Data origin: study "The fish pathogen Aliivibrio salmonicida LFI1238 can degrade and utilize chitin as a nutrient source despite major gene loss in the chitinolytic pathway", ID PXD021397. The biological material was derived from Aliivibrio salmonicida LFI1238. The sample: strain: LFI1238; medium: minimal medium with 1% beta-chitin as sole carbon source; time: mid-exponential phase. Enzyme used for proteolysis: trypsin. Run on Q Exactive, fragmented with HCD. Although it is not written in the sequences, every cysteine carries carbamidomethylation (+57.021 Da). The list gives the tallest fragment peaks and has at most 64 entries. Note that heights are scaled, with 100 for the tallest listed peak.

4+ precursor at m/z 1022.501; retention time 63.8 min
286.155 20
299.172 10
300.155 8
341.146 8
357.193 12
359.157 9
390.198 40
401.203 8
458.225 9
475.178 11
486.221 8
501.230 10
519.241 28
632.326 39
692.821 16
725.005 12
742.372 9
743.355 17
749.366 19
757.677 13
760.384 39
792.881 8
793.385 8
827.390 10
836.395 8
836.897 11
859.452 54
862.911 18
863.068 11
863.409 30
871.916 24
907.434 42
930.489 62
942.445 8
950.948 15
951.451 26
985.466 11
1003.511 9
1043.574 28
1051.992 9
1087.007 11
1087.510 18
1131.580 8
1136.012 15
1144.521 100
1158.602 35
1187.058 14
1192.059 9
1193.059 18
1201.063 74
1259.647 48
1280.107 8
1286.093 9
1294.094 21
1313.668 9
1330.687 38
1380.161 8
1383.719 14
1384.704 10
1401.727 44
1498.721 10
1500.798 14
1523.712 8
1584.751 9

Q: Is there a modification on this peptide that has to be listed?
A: No, there is none to report.

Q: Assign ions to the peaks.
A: 286.16 internal WV, 299.17 internal AVQ, 300.16 internal ADI, 357.19 internal WVA, 359.16 internal AATD, 390.20 y4, 401.20 internal ATDI, 486.22 internal QLED, 501.23 y5-H2O, 519.24 y5, 632.33 y6, 692.82 b12++, 725.01 b21+++, 742.37 y7-H2O, 743.36 y7-NH3, 749.37 b13++, 760.38 y7, 792.88 b14++, 793.39 b14++ isotope, 827.39 b15-H2O++, 836.40 b15++, 836.90 b15++ isotope, 859.45 y8, 862.91 b16-H2O++, 863.07 b24+++, 863.41 b16-NH3++, 871.92 b16++, 907.43 b17++, 930.49 y9, 942.45 b18-NH3++, 950.95 b18++, 951.45 b18++ isotope, 985.47 b19-H2O++, 1003.51 b9, 1043.57 y10, 1087.01 b21++, 1087.51 b21++ isotope, 1136.01 b22-NH3++, 1144.52 b22++, 1158.60 y11, 1192.06 b23-H2O++, 1201.06 b23++, 1259.65 y12, 1294.09 b24++, 1313.67 y13-NH3, 1330.69 y13, 1383.72 y14-H2O, 1384.70 y14-NH3, 1401.73 y14, 1500.80 y15, 1584.75 b14

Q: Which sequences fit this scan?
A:
* KIGFEAEIDHEDLSSAASSNADIWVAATDIAVQLEDAGK (prob. 0.99)

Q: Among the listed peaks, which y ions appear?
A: y4, y5, y6, y7, y8, y9, y10, y11, y12, y13, y14 and y15.

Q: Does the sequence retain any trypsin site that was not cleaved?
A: The missed-cleavage count is 1, with no cut after K1.